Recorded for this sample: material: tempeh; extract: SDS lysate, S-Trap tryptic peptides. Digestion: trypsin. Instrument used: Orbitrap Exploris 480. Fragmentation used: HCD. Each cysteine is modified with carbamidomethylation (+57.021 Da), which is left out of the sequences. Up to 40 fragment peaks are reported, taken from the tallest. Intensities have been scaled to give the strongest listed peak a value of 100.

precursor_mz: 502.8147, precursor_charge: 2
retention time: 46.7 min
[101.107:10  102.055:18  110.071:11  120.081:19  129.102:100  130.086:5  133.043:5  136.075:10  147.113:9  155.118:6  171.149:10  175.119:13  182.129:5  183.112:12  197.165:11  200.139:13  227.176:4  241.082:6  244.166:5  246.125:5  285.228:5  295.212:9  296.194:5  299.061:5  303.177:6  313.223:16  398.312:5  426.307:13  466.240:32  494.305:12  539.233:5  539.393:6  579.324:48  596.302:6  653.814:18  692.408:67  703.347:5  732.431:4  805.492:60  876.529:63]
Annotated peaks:
175.119 → y1
579.324 → y5
692.408 → y6
805.492 → y7
876.529 → y8
200.139 → b2
313.223 → b3
426.307 → b4
182.129 → b2-H2O
183.112 → b2-NH3
295.212 → b3-H2O
296.194 → b3-NH3
101.107 → a1
285.228 → a3
398.312 → a4
494.305 → precursor-NH3^2
227.176 → internal LL
136.075 → immonium Y
Peptide call: KALLAYGLR
Est. probability: 98%
PTMs: none
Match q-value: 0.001
Specificity: one end was not made by the enzyme
Order not shown by the fragments: A5-L8